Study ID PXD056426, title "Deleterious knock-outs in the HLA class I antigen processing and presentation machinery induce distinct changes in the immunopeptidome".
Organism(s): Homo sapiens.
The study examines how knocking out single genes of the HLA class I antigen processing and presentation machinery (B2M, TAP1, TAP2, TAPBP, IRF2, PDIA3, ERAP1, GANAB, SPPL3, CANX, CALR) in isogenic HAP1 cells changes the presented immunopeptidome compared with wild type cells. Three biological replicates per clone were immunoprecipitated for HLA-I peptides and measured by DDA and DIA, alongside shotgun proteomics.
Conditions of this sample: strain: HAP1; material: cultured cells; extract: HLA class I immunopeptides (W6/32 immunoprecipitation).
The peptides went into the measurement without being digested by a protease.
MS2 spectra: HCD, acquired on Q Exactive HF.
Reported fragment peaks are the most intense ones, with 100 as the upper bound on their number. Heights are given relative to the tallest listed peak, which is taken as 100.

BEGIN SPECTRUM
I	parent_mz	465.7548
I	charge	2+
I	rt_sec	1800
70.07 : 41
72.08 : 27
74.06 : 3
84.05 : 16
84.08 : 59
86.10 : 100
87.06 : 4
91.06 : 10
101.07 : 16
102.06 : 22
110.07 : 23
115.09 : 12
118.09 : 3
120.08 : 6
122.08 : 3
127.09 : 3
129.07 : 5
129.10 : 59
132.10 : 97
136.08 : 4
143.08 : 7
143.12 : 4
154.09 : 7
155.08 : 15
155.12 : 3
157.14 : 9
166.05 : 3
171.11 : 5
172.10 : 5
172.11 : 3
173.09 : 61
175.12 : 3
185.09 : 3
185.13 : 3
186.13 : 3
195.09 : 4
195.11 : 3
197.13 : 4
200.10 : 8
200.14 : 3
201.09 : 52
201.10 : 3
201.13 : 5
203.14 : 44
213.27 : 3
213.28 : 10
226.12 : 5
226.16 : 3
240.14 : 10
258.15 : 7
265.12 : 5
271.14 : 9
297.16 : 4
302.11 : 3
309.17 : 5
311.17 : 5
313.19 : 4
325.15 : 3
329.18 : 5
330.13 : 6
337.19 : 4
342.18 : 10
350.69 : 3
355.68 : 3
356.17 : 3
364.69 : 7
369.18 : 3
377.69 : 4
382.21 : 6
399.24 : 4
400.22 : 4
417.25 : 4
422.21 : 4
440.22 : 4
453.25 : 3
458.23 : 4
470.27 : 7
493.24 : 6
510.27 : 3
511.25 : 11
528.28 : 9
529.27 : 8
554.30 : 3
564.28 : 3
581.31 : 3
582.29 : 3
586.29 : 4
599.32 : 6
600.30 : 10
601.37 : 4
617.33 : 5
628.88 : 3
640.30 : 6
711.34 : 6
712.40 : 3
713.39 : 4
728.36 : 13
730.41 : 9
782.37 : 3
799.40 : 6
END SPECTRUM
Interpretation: AEEKAAQAL (firm, 99%)
Modified residues: none
Calculated mass: 929.4818 Da
Mass error: +14.2 ppm
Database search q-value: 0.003
From protein: Reduced folate transporter (SLC19A1, P41440)
Position in protein: 476-484
Organism: Homo sapiens
Fragment matches: Imm-E-18 = 84.05; Imm-K-17 = 84.08; Imm-L/I = 86.10; Imm-Q = 101.07; Imm-E = 102.06; internal AA-28 = 115.09; y1 = 132.10; internal AA = 143.08; internal AQ-28 = 172.11; a2 = 173.09; y2-18 = 185.13; internal AQ = 200.10; internal KA = 200.14; b2 = 201.09; y2 = 203.14; internal EK-18 = 240.14; internal EK = 258.15; internal AAQ = 271.14; internal EKA-18 = 311.17; y3-18 = 313.19; internal EKA = 329.18; b3 = 330.13; internal AAQA = 342.18; b7-18(2+) = 355.68; b7-17(2+) = 356.17; b7(2+) = 364.69; internal KAAQ = 399.24; internal EKAA = 400.22; b4-18 = 440.22; b4 = 458.23; b5-18 = 511.25; b5 = 529.27; b6-18 = 582.29; b6 = 600.30; y6 = 601.37; b7-17 = 711.34; y7-18 = 712.40; y7-17 = 713.39; b7 = 728.36; y7 = 730.41; b8-17 = 782.37; b8 = 799.40